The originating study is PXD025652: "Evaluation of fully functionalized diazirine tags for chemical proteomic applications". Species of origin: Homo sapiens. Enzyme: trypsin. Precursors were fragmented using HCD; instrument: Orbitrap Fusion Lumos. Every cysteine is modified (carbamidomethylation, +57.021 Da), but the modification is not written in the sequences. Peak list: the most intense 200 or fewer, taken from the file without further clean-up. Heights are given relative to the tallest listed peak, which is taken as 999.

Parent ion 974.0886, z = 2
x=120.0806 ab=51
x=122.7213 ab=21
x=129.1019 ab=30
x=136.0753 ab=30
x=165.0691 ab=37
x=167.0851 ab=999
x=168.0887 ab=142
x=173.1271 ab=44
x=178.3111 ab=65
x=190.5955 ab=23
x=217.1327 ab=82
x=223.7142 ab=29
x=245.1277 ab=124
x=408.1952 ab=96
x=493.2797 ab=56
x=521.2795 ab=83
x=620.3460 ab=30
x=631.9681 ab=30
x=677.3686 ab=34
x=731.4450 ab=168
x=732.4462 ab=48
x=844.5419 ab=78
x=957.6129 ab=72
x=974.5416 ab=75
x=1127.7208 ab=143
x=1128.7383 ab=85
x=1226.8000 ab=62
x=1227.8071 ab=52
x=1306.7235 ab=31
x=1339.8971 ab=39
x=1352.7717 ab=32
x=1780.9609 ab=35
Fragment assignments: [(731.45, "y_6"), (1127.72, "y_10"), (408.20, "internal-PFY"), (521.28, "internal-PFYL"), (844.54, "y_7"), (957.61, "y_8"), (1226.80, "y_11"), (1227.81, "y_11 iso1"), (120.08, "F immonium"), (732.45, "y_6 iso1"), (173.13, "a_2"), (1339.90, "y_12"), (677.37, "internal-PFYLVG"), (136.08, "Y immonium"), (620.35, "internal-PFYLV"), (129.10, "y_1-H2O")]
Peptide call: TVPFYLVGLLLPLLNFK, 0.90
Mass error: -0.9 ppm | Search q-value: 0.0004 | Organism: Homo sapiens | Neutral mass: 1946.163 Da | Order not shown by the fragments: T1-Y5, G8-L9, P12-K17